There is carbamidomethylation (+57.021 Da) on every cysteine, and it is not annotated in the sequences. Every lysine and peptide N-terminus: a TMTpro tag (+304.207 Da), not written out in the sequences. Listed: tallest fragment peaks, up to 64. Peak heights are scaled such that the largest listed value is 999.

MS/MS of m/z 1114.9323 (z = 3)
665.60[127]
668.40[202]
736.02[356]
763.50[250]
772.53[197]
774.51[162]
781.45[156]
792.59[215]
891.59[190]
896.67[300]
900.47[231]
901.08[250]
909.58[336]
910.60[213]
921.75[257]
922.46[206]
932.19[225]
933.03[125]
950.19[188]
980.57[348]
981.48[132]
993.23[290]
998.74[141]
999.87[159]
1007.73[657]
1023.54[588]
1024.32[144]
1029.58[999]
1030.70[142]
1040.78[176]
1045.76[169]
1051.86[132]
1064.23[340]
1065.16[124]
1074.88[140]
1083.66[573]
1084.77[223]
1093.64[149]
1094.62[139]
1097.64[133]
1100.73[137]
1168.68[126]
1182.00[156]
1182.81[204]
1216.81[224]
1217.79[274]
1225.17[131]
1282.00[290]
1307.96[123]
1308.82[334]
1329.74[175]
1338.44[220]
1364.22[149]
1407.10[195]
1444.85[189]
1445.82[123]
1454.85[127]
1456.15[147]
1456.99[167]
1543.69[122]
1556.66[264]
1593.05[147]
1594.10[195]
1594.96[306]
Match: LQVEHTVTEEITDVDLVHAQIHVAEGR
Confidence: 0.99
Other candidates: none
Mods: only the fixed ones
Calculated monoisotopic mass: 3341.7540 Da
Mass error: +6.3 ppm
Share of listed intensity explained: 46%
From protein: Pyruvate carboxylase, mitochondrial (PC, P11498)
Species: Homo sapiens
Order not shown by the fragments: L1-E4, H5-E10, T12-D13, V17-H18, V23-E25, G26-R27
Fragment assignments: y12++ (665.60), y6 (668.40), b10++ (736.02), y7-H2O or y14-H2O++ (763.50), y14++ (772.53), b4 (774.51), y7 (781.45), b11++ (792.59), y8-H2O or b13-H2O++ (891.59), b13++ or y24+++ (900.47), y8 (909.58), y8 isotope (910.60), b14++ (950.19), y9 (980.57), y9 isotope (981.48), b15-H2O++ (998.74), b15++ (1007.73), b16++ (1064.23), b7-H2O (1093.64), y10-NH3 (1100.73), y11 or y22++ (1216.81), b19++ (1217.79), b20++ (1282.00), y12 (1329.74), b21++ (1338.44), b22++ (1407.10), y13 (1444.85), y13 isotope (1445.82), b25++ (1556.66)

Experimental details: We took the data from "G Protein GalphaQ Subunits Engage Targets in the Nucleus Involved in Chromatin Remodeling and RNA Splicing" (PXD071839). Species of origin: Homo sapiens. Recorded for this sample: strain: HEK293A; material: cells; extract: streptavidin pulldown of biotinylated proteins; multiplexed conditions: Galphaq(Q209L)-TurboID, Galphaq(wild type)-TurboID, TurboID-CaaX control. Digestion: trypsin. Acquisition: CID on Orbitrap Fusion. Low-resolution MS/MS; allow 0.5 m/z on fragment masses.